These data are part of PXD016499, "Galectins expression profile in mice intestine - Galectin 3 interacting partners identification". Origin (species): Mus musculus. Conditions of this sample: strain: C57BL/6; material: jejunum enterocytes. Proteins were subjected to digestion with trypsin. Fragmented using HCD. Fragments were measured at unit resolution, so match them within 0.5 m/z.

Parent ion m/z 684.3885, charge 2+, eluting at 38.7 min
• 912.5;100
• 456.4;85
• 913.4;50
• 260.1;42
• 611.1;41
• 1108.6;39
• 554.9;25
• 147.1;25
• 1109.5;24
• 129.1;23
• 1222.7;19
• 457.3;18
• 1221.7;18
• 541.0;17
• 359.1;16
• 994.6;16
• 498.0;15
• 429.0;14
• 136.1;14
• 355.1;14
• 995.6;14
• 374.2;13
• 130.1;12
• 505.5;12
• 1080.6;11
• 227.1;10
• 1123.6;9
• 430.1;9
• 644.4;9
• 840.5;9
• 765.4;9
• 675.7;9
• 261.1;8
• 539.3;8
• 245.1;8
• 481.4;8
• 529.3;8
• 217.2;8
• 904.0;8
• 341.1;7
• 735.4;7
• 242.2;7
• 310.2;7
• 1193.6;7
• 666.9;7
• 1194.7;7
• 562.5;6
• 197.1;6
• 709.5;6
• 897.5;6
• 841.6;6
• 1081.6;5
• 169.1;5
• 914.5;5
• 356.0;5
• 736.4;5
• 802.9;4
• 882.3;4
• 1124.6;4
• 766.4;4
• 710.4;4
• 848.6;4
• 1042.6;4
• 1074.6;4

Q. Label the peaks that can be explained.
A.
129.1: y1-18
147.1: y1
217.2: a2
227.1: b2-18
242.2: y2-18
245.1: b2
260.1: y2
374.2: b3
456.4: y4
457.3: y4 iso1
498.0: y9^2+
505.5: b9^2+
554.9: b10^2+
562.5: y10^2+
611.1: y11^2+
897.5: y8
912.5: b8
913.4: b8 iso1
994.6: y9
1080.6: a10
1108.6: b10
1109.5: b10 iso1
1123.6: y10
1124.6: y10 iso1
1193.6: a11
1221.7: b11

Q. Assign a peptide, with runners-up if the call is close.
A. FPEPARVDPVLK (confidence 0.99)